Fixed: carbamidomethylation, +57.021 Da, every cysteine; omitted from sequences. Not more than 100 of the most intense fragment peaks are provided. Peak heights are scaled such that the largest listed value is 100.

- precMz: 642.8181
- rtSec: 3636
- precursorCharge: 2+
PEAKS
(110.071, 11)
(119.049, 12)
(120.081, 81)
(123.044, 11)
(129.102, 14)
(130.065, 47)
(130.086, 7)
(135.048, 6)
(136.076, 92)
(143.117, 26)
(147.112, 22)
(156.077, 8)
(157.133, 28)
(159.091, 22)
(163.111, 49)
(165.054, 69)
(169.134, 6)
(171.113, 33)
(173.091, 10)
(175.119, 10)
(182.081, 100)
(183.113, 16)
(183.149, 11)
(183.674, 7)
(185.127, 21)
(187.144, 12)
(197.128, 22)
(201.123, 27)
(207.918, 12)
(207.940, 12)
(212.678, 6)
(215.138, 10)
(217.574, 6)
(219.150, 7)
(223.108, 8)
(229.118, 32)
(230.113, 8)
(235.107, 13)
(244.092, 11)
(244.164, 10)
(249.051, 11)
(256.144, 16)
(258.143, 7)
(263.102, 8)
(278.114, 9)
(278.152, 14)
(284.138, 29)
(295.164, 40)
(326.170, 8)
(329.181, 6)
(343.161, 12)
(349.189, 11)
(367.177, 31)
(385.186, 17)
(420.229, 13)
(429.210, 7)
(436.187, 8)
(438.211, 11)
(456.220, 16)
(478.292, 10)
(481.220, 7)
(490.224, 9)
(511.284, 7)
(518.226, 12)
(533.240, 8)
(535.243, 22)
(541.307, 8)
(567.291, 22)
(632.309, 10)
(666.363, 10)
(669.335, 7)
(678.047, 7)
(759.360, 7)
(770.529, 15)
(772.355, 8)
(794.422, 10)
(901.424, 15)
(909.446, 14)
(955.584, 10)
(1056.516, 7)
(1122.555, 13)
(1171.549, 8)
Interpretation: IDFDQVFAAMK
P(correct): 0.99
PTMs: none
Monoisotopic mass: 1283.6220 Da
Matched intensity: 20%
Cleavages seen: 10 of 10
Precursor neutral mass: 1283.622 Da
Residues whose order the peaks leave open: none
Fragment annotation:
y1 +K 147.11
y2 +M 278.15
y3 +A 349.19
y4 +A 420.23
y5 +F 567.29
y6 +V 666.36
y7 +Q 794.42
y8 +D 909.45
y9 +F 1056.52
y10 +D 1171.55
b2 +ID 229.12
y1-H2O 129.10
y1-NH3 130.09
a2 201.12
Imm-F 120.08

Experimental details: Peptides were produced with trypsin as the protease. Measured on Q Exactive (HCD).